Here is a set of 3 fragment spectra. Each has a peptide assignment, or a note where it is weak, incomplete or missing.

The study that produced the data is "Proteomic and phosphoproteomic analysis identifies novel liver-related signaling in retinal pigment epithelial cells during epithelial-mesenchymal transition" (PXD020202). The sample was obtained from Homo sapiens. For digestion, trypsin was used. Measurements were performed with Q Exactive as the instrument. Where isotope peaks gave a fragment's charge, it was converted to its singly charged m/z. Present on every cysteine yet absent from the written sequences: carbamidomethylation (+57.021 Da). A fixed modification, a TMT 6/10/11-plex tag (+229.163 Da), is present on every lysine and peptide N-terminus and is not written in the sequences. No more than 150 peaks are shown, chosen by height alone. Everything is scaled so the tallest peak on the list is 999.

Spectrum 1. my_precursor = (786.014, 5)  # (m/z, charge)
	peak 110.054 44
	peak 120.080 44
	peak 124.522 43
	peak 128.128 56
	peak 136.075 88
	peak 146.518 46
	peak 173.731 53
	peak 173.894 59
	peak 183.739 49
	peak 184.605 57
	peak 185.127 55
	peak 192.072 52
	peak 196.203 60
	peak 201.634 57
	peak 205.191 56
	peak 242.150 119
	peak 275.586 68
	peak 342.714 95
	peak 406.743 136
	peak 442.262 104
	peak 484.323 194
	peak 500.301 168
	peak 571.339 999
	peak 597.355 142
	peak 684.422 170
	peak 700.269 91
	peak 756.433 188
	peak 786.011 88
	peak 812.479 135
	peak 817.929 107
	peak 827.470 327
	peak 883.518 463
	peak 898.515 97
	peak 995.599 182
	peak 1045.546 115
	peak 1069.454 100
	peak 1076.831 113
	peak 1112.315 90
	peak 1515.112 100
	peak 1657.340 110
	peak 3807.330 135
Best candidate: AQAALQAVNSVQSGNLALAASAAAVDAGMAM[+15.9949]AGQSPVLR
Confidence in the match: 50%
Competing matches: AQAALQAVNSVQSGNLALAASAAAVDAGM[+15.9949]AMAGQSPVLR 10%; none of these 40%
Ion assignments (first sequence): 484.323 y4, 756.433 y7, 827.470 y8, 1045.546 y10, 500.301 b3, 571.339 b4, 684.422 b5, 812.479 b6, 883.518 b7, 786.011 prec^5, 185.127 AL internal, 242.150 LQ internal, 128.128 tag reporter

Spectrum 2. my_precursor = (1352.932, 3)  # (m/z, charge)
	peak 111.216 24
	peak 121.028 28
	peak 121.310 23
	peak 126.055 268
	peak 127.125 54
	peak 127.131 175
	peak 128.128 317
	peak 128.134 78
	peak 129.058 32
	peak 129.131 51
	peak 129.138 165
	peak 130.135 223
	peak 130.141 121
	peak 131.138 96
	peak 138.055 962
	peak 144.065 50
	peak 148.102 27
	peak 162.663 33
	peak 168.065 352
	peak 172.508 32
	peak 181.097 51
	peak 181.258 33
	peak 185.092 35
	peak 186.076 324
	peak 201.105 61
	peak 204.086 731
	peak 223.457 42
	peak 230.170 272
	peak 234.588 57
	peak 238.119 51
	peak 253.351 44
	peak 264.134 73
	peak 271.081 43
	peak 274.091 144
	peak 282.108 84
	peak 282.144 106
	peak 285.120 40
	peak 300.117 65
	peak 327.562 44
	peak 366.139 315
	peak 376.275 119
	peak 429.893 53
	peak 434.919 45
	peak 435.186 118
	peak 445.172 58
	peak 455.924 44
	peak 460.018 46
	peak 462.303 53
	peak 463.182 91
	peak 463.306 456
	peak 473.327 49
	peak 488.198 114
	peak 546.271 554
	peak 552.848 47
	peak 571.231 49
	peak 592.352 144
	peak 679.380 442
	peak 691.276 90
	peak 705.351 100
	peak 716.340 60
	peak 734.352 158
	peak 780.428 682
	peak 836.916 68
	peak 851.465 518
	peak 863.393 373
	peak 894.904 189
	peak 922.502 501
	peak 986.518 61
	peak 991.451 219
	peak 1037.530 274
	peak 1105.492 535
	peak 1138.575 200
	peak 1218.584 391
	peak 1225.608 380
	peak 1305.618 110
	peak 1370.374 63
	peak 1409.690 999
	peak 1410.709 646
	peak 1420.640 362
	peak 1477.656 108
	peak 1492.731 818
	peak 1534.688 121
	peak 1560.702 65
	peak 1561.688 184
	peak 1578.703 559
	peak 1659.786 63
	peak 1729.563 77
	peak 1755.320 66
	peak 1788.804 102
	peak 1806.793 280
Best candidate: SNDSTEQNLSDGTPMPDSYPTT[+79.9663]PSSTDAATSESK
Confidence in the match: 90%
Competing matches: SNDSTEQNLSDGTPMPDSYPT[+79.9663]TPSSTDAATSESK 10%
Modified residues: phosphorylation on T22; Intensity explained: 68%; Order not shown by the fragments: S1-D3, S4-T5, P14-M15, P16-Y19, P20-T22, P23-S24
Ion assignments (first sequence): 376.275 y1, 463.306 y2, 592.352 y3, 679.380 y4, 780.428 y5, 851.465 y6, 922.502 y7, 1037.530 y8, 1138.575 y9, 1225.608 y10, 1409.690 y12, 705.351 y12++, 1788.804 y15, 894.904 y15++, 546.271 b3, 734.352 b5, 863.393 b6, 991.451 b7, 1105.492 b8, 1218.584 b9, 1305.618 b10, 1420.640 b11, 1477.656 b12, 1578.703 b13, 1806.793 b15, 1492.731 y13-H3PO4, 716.340 b5-H2O, 1560.702 b13-H2O, 1561.688 b13-NH3, 185.092 PS internal, 282.108 PDS-H2O internal, 300.117 PDS internal, 463.182 PDSY internal, 488.198 PSSTD internal, 691.276 PMPDSY internal, 230.170 intact tag, 127.125 tag reporter, 127.131 tag reporter, 128.128 tag reporter, 128.134 tag reporter, 129.131 tag reporter, 129.138 tag reporter, 130.135 tag reporter, 130.141 tag reporter, 131.138 tag reporter

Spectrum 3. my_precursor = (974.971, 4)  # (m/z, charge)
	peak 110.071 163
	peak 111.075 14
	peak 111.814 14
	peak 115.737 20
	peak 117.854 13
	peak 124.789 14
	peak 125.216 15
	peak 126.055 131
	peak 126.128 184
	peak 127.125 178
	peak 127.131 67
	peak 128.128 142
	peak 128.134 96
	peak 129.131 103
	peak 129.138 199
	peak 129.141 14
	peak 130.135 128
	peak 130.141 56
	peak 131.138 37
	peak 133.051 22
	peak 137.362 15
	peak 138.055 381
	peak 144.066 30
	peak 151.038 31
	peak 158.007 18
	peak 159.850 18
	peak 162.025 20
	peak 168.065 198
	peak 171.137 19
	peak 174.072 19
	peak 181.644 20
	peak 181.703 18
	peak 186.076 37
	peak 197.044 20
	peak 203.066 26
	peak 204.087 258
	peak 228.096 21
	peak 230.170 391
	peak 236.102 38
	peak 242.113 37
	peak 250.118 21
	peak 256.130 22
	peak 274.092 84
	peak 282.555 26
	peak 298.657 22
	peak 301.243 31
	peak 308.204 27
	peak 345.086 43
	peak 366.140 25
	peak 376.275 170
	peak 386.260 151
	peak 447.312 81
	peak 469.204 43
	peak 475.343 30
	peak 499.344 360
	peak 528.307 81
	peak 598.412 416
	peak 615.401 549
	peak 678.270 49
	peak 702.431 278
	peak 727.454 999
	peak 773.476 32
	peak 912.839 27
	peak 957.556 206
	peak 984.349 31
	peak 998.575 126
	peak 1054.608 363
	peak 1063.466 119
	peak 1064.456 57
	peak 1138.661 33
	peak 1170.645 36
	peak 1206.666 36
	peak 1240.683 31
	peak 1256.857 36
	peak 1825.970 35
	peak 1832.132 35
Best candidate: VGIVEPSSATSGDSDDAAPSGSGTLSST[+79.9663]PPSASPAAK
Confidence in the match: 20%
Competing matches: VGIVEPSSATSGDSDDAAPSGSGTLS[+79.9663]STPPSASPAAK 10%; VGIVEPSSATSGDSDDAAPSGSGTLSS[+79.9663]TPPSASPAAK 10%; VGIVEPSSATS[+79.9663]GDSDDAAPSGSGTLSSTPPSASPAAK 10%; none of these 50%
Ion assignments (first sequence): 376.275 y1, 447.312 y2, 615.401 y4, 308.204 y4++, 702.431 y5, 773.476 y6, 957.556 y8, 1054.608 y9, 386.260 b2, 499.344 b3, 598.412 b4, 727.454 b5, 998.575 b8, 1170.645 b10, 301.243 a1, 203.066 DS internal, 242.113 PSG internal, 256.130 APS internal, 230.170 intact tag, 126.128 tag reporter, 127.125 tag reporter, 127.131 tag reporter, 128.128 tag reporter, 128.134 tag reporter, 129.131 tag reporter, 129.138 tag reporter, 129.141 tag reporter, 130.135 tag reporter, 130.141 tag reporter, 131.138 tag reporter